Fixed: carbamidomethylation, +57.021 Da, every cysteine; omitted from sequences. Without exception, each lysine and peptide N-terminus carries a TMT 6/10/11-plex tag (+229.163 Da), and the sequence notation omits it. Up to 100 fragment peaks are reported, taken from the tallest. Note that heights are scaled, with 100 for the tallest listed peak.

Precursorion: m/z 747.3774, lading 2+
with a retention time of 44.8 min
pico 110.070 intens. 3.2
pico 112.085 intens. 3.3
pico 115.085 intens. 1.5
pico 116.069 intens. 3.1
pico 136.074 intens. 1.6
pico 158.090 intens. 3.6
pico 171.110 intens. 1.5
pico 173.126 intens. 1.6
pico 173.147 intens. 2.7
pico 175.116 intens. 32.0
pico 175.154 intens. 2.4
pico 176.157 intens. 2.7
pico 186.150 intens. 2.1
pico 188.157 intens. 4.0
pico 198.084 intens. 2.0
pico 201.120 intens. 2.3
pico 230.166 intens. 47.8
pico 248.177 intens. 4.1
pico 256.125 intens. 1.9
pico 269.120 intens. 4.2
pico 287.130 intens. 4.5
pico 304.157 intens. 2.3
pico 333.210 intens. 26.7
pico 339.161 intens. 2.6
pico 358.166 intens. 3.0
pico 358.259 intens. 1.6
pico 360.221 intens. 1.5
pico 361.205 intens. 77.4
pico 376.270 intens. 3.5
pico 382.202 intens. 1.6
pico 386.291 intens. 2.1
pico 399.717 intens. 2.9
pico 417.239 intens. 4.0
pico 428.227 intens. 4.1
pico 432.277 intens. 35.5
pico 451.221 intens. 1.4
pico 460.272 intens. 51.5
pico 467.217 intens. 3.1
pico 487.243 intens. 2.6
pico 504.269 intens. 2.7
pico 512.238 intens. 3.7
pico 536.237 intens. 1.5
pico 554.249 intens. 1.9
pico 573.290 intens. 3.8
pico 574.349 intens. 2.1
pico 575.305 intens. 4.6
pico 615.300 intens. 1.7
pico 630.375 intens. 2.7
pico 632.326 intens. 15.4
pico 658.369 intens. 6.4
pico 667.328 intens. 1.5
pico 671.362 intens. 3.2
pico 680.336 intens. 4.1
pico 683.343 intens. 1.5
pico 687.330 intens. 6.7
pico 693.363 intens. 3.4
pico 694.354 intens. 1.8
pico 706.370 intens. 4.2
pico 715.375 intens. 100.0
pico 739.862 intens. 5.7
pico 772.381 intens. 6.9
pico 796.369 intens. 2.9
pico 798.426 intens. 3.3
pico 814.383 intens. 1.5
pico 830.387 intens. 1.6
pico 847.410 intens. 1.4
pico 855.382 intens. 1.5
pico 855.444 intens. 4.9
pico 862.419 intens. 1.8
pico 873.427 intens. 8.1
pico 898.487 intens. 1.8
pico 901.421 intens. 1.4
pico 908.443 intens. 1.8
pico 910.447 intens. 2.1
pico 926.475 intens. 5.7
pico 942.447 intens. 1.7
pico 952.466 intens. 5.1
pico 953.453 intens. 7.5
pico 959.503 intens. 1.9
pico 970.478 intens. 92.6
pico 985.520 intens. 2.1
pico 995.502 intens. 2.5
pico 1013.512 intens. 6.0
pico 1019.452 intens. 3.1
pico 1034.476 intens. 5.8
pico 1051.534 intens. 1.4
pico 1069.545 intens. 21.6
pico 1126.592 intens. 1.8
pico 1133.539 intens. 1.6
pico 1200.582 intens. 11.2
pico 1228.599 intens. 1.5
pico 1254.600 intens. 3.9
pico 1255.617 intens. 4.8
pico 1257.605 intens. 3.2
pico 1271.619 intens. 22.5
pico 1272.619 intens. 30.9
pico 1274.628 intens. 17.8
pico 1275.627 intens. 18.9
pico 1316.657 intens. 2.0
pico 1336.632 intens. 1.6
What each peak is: [(175.12, "y_1 +R"), (304.16, "y_2 +E"), (417.24, "y_3 +L"), (504.27, "y_4 +S"), (575.31, "y_5 +A"), (632.33, "y_6 +G"), (1034.48, "y_10"), (1133.54, "y_11 +V"), (361.21, "b_1 +M"), (460.27, "b_2 +V"), (658.37, "b_4 +PT"), (862.42, "b_6 +GM(+15.99)"), (158.09, "y_1-NH3"), (287.13, "y_2-NH3"), (487.24, "y_4-NH3"), (615.30, "y_6-NH3"), (772.38, "y_8-CH4SO"), (873.43, "y_9-CH4SO"), (970.48, "y_10-CH4SO"), (1069.55, "y_11-CH4SO"), (798.43, "b_6-CH4SO"), (855.44, "b_7-CH4SO"), (1013.51, "b_9-CH4SO"), (1126.59, "b_10-CH4SO"), (333.21, "a_1"), (432.28, "a_2"), (630.38, "a_4"), (715.38, "precursor-CH4SO^2"), (256.13, "int. PTG"), (112.09, "imm(R-NH3)"), (230.17, "intact tag")]
Hits:
* MVPTGM(+15.99)GASLER | 99%
Chemical formula: C59[13C]4H109N16[15N]O20S2
Calculated monoisotopic mass: 1492.7581 Da
Matched intensity: 68%
Bond coverage: 9 of 11
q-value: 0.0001
Species: Mus musculus
Neutral mass: 1492.740 Da

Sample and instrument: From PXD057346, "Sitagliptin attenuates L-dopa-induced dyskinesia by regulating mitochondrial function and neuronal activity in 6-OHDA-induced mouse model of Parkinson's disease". The biological source of the sample is Mus musculus. Experimental condition: run type: fraction series; material: striatum; mixed conditions: vehicle + L-dopa and sitagliptin + L-dopa; fraction: fraction 01. Protein cleavage by trypsin. Instrument = Orbitrap Exploris 240; fragmentation = HCD.